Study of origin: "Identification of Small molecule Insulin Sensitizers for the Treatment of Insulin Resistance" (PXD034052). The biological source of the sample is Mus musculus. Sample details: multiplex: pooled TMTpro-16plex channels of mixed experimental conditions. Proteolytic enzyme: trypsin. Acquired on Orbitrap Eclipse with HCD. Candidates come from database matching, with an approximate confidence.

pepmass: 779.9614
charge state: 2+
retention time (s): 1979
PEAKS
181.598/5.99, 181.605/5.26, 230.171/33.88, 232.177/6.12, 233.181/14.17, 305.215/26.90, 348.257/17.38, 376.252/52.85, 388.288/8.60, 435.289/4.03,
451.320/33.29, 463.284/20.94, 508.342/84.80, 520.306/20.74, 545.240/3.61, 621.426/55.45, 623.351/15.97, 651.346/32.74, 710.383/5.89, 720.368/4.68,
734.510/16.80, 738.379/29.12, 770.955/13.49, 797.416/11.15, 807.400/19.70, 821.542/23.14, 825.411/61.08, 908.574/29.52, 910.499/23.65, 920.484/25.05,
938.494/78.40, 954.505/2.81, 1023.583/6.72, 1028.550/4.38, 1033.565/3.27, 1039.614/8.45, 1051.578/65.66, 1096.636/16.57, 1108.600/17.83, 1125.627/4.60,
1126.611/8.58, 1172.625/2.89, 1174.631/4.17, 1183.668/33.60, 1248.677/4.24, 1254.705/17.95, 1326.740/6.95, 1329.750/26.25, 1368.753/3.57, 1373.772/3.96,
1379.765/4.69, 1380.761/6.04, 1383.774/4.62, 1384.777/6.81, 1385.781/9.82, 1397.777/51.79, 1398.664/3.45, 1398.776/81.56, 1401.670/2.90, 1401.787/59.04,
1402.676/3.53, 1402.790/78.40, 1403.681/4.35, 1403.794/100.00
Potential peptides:
1) [+304.2071]-ASGMSSLLGK[+304.2071] [0.99]
PTMs: a TMTpro tag on the N-terminus and a TMTpro tag on K10
Monoisotopic mass: 1557.9046 Da
Precursor mass error: +2.4 ppm
Share of listed intensity explained: 59%
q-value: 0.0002
Source protein: Craniofacial development protein 1 (Cfdp1, O88271)
Location: 217-226
Organism: Mus musculus
Interpreted peaks: y1 at 451.320; y2 at 508.342; y3 at 621.426; y4 at 734.510; y5 at 821.542; y6 at 908.574; y7 at 1039.614; y8 at 1096.636; y9 at 1183.668; b1 at 376.252; b2 at 463.284; b3 at 520.306; b4 at 651.346; b5 at 738.379; b6 at 825.411; b7 at 938.494; b8 at 1051.578; b9 at 1108.600; b5-18 at 720.368; b6-18 at 807.400; b7-18 at 920.484; b8-18 at 1033.565; a1 at 348.257; a2 at 435.289; a4 at 623.351; a5 at 710.383; a6 at 797.416; a7 at 910.499; a8 at 1023.583; prec-18^2+ at 770.955; cleaved tag at 305.215